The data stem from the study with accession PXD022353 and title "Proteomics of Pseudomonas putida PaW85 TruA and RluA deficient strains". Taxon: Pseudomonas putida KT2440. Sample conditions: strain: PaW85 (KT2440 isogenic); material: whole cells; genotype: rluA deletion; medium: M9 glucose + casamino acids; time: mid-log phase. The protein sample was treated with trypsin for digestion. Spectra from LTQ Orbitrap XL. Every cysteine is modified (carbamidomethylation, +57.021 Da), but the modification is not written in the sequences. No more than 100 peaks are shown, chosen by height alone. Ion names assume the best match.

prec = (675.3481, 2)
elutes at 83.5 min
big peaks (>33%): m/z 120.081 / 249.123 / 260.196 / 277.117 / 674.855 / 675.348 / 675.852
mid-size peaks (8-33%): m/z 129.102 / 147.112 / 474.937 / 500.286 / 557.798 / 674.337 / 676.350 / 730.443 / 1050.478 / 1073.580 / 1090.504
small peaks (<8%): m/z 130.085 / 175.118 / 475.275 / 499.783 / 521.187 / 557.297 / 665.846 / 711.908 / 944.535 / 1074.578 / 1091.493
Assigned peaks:
- 120.081: immonium F
- 129.102: y(1)-H2O
- 130.085: y(1)-NH3
- 147.112: y(1)
- 249.123: a(2)
- 260.196: y(2)
- 277.117: b(2)
- 521.187: b(4)
- 675.348: parent^2
- 675.852: parent^2 M+1
- 676.350: parent^2 M+2
- 730.443: y(6)
- 944.535: y(8)
- 1073.580: y(9)
- 1074.578: y(9) M+1
- 1090.504: b(9)
Peptide matches:
* FEEDVVQKDIK	0.99
Monoisotopic mass: 1348.6874 Da
Mass error: -4.3 ppm
Bonds covered: 6 of 10
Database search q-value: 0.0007
Species: Pseudomonas putida
Precursor neutral mass: 1348.682 Da
Residues whose order the peaks leave open: F1-E2, V6-D9